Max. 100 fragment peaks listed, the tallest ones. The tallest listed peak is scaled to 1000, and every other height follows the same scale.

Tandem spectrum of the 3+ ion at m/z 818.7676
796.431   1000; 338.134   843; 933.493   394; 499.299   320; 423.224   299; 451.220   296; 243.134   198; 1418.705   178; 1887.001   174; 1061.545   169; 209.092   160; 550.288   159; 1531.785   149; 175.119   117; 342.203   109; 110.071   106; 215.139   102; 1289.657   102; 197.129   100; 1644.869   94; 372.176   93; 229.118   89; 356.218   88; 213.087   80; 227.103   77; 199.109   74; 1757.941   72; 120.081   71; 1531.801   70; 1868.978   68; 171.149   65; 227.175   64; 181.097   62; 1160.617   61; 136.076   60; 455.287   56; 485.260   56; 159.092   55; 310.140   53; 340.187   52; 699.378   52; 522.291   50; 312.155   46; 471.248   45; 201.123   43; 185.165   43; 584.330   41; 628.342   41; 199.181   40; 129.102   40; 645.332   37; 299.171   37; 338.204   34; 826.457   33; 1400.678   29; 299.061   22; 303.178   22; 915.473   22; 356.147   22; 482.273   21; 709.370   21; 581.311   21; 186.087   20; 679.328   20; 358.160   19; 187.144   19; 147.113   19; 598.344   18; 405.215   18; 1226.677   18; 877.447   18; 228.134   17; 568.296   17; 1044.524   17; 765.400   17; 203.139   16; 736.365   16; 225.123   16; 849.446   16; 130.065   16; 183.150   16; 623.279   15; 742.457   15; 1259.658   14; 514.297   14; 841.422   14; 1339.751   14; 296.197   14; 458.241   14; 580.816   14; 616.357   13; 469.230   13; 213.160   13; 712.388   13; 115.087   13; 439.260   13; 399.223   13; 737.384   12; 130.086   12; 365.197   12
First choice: EPELVELLLEEVQHPAEPVQR (0.99)
Calculated monoisotopic mass: 2453.2802 Da | Precursor mass error: +0.3 ppm | Explained intensity: 80% | Cleavages seen: 18 of 20 | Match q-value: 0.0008 | Residues the ladder does not order: E1-P2, P18-V19
Labelled peaks:
  110.07 Imm-H
  175.12 y1
  185.17 int(LV-CO)
  197.13 int(PV)
  199.11 a2
  199.18 int(LL-CO)
  201.12 int(VE-CO)
  209.09 b2-H2O
  213.16 int(LV)
  215.14 int(EL-CO)
  225.12 int(EL-H2O)
  227.10 b2
  227.18 int(LL)
  228.13 int(VQ)
  229.12 int(VE)
  243.13 int(EL)
  303.18 y2
  338.13 b3-H2O
  340.19 int(PEL)
  342.20 int(ELV)
  356.15 b3
  356.22 int(ELL)
  358.16 int(EEV)
  372.18 int(LEE)
  451.22 b4-H2O
  455.29 int(LVEL)
  458.24 y8-H2O 2+
  469.23 b4
  471.25 int(ELVE)
  482.27 y4-NH3
  485.26 int(LLEE)
  499.30 y4
  550.29 b5-H2O
  568.30 b5
  580.82 y10 2+
  628.34 y5
  645.33 y11 2+
  679.33 b6-H2O
  699.38 y6
  796.43 y7
  915.47 y8-H2O
  933.49 y8
  1044.52 y9-NH3
  1061.55 y9
  1160.62 y10
  1289.66 y11
  1400.68 y12-H2O
  1418.71 y12
  1531.79 y13
  1644.87 y14
  1757.94 y15
  1868.98 y16-H2O
  1887.00 y16

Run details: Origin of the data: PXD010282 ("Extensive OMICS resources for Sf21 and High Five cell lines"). Species in the dataset: Spodoptera frugiperda and Trichoplusia ni. For digestion, trypsin was used. Where isotope peaks gave a fragment's charge, it was converted to its singly charged m/z.